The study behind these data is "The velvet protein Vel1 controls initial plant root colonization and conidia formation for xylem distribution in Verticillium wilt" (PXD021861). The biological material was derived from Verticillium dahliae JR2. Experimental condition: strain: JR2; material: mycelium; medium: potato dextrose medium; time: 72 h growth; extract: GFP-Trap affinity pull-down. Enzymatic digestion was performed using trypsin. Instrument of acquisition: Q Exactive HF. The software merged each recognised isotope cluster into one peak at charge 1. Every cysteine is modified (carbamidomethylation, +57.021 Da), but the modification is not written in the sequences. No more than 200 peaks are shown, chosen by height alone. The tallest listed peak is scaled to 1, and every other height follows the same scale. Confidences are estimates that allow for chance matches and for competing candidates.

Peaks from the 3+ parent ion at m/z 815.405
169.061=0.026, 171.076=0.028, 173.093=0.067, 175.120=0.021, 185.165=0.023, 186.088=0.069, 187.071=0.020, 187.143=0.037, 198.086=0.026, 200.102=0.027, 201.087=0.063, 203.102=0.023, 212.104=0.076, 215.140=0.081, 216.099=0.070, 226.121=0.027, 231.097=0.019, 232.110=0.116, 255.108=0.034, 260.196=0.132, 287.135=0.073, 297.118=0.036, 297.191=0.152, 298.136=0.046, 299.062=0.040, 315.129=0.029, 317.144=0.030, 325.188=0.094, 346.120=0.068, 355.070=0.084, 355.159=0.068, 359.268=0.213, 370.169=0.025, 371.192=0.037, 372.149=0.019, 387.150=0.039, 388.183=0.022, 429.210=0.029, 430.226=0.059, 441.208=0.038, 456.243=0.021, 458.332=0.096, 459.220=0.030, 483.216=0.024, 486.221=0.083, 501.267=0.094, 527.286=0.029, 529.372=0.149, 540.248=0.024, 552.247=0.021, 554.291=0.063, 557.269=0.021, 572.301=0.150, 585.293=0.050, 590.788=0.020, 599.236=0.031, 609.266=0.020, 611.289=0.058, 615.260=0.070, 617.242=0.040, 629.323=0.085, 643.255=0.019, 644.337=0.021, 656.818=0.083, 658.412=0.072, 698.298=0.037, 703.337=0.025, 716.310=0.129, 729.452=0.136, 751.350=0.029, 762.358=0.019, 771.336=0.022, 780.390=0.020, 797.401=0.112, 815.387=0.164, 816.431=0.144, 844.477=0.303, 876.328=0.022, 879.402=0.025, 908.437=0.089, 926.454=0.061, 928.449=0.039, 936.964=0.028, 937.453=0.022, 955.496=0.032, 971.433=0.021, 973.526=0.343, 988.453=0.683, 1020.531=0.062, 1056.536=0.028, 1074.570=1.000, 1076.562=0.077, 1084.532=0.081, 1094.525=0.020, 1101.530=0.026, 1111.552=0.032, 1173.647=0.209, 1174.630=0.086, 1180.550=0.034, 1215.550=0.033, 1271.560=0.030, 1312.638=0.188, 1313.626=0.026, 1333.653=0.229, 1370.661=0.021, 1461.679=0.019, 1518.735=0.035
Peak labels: 260.196 [y2+ +IK], 359.268 [y3+ +V], 458.332 [y4+ +V], 529.372 [y5+ +A], 658.412 [y6+ +E], 729.452 [y7+ +A], 844.477 [y8+ +D], 973.526 [y9+ +E], 1074.570 [y10+ +T], 1173.647 [y11+ +V], 1333.653 [y12+ +C], 1518.735 [y14+ +GQ], 908.437 [y17++ +PAE], 936.964 [y18++ +G], 215.140 [b2+ +LT], 430.226 [b4+ +SQ], 501.267 [b5+ +A], 572.301 [b6+ +A], 629.323 [b7+ +G], 797.401 [b9+ +PA], 926.454 [b10+ +E], 1111.552 [b12+ +GQ], 1271.560 [b13+ +C], 1370.661 [b14+ +V], 955.496 [y9-H2O+], 1056.536 [y10-H2O+], 751.350 [y14-NH3++], 928.449 [y18-NH3++], 554.291 [b6-H2O+], 780.390 [b9-NH3+], 1094.525 [b12-NH3+], 187.143 [a2+], 169.061 [int(EG-H2O)], 173.093 [int(AE-CO)], 186.088 [int(GQ)], 187.071 [int(EG)], 198.086 [int(SQ-H2O)], 200.102 [int(QA)], 201.087 [int(AE)], 203.102 [int(TE-CO)], 216.099 [int(SQ)], 231.097 [int(TE)], 287.135 [int(SQA)], 297.118 [int(EGQ-H2O)], 315.129 [int(EGQ)], 317.144 [int(TSQ)], 346.120 [int(GQC)], 355.159 [int(GPAE)], 371.192 [int(AEAV)], 387.150 [int(DAEA)], 388.183 [int(TSQA)], 483.216 [int(PAEGQ)]
Proposed sequence: LTSQAAGPAEGQCVTEDAEAVVIK
Certainty: 99%
Formula: C102H170N28O39S; Theoretical neutral mass: 2443.1901 Da; Bond coverage: 18 of 23; From protein: Copper acquisition factor BIM1-like domain-containing protein (BJF96_g786, A0A2J8F471); Position in protein: 152-175; Species: Verticillium dahliae; Residues whose order the peaks leave open: L1-T2, S3-Q4, P8-A9, G11-Q12, I23-K24